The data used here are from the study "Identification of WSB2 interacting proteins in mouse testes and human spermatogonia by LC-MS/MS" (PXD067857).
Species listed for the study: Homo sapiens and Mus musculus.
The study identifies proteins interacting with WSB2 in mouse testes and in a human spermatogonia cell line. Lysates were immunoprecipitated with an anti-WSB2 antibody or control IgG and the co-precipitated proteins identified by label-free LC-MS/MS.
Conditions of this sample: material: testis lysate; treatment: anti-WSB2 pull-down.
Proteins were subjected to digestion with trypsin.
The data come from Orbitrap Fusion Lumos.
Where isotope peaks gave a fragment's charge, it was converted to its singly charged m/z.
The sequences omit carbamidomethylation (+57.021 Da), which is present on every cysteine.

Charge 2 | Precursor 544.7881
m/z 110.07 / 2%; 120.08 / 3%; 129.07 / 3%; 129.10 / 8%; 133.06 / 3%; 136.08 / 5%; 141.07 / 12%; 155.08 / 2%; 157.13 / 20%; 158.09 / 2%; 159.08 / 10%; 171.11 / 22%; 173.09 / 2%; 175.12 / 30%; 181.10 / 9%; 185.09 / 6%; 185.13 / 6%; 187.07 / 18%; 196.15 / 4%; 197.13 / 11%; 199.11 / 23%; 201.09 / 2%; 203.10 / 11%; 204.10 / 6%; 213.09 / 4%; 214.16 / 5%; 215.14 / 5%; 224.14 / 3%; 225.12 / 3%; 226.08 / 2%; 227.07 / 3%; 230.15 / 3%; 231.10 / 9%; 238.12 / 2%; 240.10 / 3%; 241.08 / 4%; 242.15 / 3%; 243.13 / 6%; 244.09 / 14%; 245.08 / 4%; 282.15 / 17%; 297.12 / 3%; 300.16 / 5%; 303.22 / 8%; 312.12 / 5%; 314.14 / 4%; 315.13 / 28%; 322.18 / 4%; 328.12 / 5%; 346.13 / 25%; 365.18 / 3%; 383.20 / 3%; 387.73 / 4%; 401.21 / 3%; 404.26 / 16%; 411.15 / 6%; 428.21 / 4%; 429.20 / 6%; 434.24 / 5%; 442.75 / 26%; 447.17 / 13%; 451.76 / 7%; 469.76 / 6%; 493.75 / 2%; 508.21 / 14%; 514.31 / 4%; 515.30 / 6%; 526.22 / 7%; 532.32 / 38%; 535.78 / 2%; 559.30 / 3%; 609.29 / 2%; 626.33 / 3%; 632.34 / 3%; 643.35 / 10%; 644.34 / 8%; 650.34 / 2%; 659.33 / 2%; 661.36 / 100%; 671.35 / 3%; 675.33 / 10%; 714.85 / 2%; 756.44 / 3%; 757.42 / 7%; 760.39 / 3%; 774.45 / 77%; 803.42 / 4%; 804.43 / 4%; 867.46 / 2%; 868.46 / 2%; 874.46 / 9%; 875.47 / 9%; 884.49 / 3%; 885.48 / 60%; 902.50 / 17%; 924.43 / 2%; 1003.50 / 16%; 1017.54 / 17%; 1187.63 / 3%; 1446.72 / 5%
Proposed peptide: ADQLEQTKR
Match probability: 99%
Next best: none
Formula: C44H77N15O17 | Calculated monoisotopic mass: 1087.5622 Da | Mass error: -0.5 ppm | Matched intensity: 57% | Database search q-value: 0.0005 | Source protein: Myosin-9 (Myh9, Q8VDD5) | Species: Mus musculus | Specificity: one end was not made by the enzyme | Stretches of unproven order: none
Peak annotations: y1-NH3 (158.09), a2 (159.08), y1 (175.12), b2 (187.07), int. QL-CO (214.16), int. LE-CO (215.14), int. LE-H2O (225.12), int. TK (230.15), int. QL (242.15), int. LE (243.13), int. DQ (244.09), b3-H2O (297.12), y2 (303.22), b3 (315.13), y5-H2O(2+) (322.18), y6(2+) (387.73), y3 (404.26), b4 (428.21), y7-H2O(2+) (442.75), y7(2+) (451.76), y4-H2O (514.31), y4-NH3 (515.30), y4 (532.32), p-H2O(2+) (535.78), y5-H2O (643.35), y5-NH3 (644.34), y5 (661.36), y6-H2O (756.44), y6-NH3 (757.42), y6 (774.45), y7-H2O (884.49), y7-NH3 (885.48), y7 (902.50), y8 (1017.54)